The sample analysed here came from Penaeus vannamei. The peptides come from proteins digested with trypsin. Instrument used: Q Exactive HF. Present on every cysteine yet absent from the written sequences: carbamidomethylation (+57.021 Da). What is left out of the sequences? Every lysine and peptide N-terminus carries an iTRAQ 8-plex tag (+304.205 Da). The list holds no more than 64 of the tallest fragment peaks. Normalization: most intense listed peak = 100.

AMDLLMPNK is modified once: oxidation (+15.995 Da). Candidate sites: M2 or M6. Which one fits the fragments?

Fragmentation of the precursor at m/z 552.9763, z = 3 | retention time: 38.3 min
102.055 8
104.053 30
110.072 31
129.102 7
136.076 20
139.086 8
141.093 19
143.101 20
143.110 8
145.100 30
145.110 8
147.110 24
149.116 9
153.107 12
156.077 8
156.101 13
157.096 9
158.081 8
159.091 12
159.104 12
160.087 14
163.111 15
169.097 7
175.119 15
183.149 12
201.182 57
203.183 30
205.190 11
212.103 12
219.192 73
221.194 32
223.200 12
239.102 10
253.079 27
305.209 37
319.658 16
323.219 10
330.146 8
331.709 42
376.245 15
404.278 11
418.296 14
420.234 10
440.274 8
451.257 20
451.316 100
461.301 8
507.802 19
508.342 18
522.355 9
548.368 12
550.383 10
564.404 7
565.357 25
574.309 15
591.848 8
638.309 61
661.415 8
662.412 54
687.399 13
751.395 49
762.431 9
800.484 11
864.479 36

Supporting ion data: b3+ at 638.309, b4+ at 751.395 and b5+ at 864.479. Fit: M2, not M6. The site is M2, and the peptide is written AM[+15.9949]DLLMPNK.

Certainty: very strong, 99%
Peak labels:
| m/z | ion |
|---|---|
| 104.053 | imm(M) |
| 305.209 | whole tag |
| 331.709 | y3++ |
| 376.245 | b1+ |
| 451.316 | y1+ |
| 565.357 | y2+ |
| 574.309 | b3-CH4SO+ |
| 638.309 | b3+ |
| 662.412 | y3+ |
| 687.399 | b4-CH4SO+ |
| 751.395 | b4+ |
| 800.484 | b5-CH4SO+ |
| 864.479 | b5+ |